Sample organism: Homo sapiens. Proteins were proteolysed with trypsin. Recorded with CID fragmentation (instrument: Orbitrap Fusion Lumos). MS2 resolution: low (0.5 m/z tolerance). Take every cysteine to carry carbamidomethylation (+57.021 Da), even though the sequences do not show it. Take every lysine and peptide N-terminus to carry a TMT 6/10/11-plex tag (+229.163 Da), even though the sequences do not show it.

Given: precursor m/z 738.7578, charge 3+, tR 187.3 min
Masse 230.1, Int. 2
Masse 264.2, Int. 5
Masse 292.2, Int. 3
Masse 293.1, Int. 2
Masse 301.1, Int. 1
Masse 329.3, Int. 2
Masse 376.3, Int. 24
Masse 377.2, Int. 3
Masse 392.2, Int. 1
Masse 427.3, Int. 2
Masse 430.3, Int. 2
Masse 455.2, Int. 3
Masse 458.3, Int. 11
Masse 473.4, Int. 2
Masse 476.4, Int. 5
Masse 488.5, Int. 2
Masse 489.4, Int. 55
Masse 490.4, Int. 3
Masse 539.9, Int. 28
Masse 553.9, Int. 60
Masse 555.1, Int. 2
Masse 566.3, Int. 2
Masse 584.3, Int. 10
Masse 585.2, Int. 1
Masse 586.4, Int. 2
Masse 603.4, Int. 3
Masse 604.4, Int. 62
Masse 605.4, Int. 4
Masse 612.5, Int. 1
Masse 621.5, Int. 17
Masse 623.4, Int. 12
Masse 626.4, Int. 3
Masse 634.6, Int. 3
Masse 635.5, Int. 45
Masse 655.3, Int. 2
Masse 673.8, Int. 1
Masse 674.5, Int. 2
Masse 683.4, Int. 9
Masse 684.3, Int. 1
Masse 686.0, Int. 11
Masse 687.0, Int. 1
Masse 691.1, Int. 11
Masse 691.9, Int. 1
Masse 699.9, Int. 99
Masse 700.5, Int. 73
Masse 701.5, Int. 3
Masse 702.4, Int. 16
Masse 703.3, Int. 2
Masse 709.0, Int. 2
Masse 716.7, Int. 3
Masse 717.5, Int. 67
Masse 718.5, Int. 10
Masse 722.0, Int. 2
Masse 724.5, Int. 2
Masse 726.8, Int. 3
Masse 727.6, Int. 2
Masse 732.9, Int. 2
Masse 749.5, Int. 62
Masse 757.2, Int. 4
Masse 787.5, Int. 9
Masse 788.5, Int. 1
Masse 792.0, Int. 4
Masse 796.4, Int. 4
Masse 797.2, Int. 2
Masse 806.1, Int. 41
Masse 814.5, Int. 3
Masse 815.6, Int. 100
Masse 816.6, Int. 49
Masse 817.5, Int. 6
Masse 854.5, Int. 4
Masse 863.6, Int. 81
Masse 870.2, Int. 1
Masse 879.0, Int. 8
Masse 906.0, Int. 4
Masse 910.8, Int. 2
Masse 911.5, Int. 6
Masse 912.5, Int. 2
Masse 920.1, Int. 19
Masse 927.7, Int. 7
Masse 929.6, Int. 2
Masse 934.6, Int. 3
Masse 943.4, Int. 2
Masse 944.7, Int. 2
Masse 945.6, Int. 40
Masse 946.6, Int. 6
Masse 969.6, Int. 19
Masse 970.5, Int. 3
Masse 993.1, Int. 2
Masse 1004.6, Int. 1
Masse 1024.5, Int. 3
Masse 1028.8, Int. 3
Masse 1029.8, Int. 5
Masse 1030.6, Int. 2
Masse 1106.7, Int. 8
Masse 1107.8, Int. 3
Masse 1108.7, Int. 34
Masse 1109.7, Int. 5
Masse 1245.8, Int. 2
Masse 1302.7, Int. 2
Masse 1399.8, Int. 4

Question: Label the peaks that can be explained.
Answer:
376.3 y1 +K
489.4 y2 +L
604.4 y3 +D
717.5 y4 +L
816.6 y5 +V
945.6 y6 +E
1108.7 y7 +Y
1245.8 y8 +H
623.4 y8^2
1302.7 y9 +G
1399.8 y10 +P
757.2 y11^2 +L
879.0 y13^2 +PF
329.3 b1 +V
458.3 b2 +E
702.4 b4 +PF
815.6 b5 +L
969.6 b7 +PG
1106.7 b8 +H
553.9 b8^2
635.5 b9^2 +Y
699.9 b10^2 +E
749.5 b11^2 +V
806.1 b12^2 +L
863.6 b13^2 +D
920.1 b14^2 +L
927.7 y6-H2O
934.6 y14-H2O^2
476.4 b7-H2O^2
626.4 b9-H2O^2
691.1 b10-H2O^2
854.5 b13-H2O^2
430.3 a2
787.5 a5
377.2 y1 M+1
490.4 y2 M+1
605.4 y3 M+1
703.3 b4 M+1
718.5 y4 M+1
817.5 y5 M+1
946.6 y6 M+1
970.5 b7 M+1
1107.8 b8 M+1
1109.7 y7 M+1

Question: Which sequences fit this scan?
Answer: VEPFLPGHYEVLDLK
ID confidence: 99%
Other possibilities: none

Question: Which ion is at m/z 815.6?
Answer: m/z 815.6 is labelled b5, which refers to the first 5 residues (VEPFL), charge 1+.

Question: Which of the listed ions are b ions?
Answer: b1, b2, b4, b5, b7, b8, b9, b10, b11, b12, b13 and b14.

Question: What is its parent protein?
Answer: Asparagine synthetase [glutamine-hydrolyzing] (ASNS, P08243), residues 177 to 191.